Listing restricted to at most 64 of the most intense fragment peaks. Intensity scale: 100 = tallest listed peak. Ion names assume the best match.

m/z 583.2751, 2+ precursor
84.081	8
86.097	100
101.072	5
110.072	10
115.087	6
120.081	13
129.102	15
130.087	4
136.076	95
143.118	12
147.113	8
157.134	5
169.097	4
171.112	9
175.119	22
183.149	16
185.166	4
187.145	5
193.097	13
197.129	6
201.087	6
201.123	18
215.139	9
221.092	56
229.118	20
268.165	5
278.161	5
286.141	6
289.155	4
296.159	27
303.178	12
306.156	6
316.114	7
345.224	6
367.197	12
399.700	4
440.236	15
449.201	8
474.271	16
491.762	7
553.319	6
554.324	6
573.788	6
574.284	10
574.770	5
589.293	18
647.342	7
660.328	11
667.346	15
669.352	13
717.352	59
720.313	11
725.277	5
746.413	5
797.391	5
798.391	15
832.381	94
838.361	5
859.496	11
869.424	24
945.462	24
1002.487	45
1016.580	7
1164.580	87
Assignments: 86.097 is imm(L/I), 136.076 is imm(Y), 832.381 is y8, 717.352 is y7, 221.092 is b2, 1002.487 is y10, 945.462 is y9, 175.119 is y1, 229.118 is internal LD, 201.123 is internal LD-CO, 589.293 is y5, 474.271 is y4, 193.097 is a2, 143.118 is internal GL-CO, 660.328 is y6, 171.112 is internal GL, 449.201 is b4, 316.114 is internal ADE, 286.141 is internal GLD, 345.224 is y3, 201.087 is internal EA, 574.770 is parent-NH3^2
Shortlist:
#1 YGLDGADEAVR [0.99]
Formula: C49H76N14O19
Theoretical neutral mass: 1164.5411 Da
Error: -4.7 ppm
Bond coverage: 9 of 10
Order taken from the database: A9-V10

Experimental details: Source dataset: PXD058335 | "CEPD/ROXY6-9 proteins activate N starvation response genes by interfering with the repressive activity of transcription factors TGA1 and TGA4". Origin (species): Arabidopsis thaliana. Protein cleavage by trypsin. Instrument = Q Exactive HF. Multiply charged fragments may be listed at their singly charged m/z, since the data were charge-deconvoluted.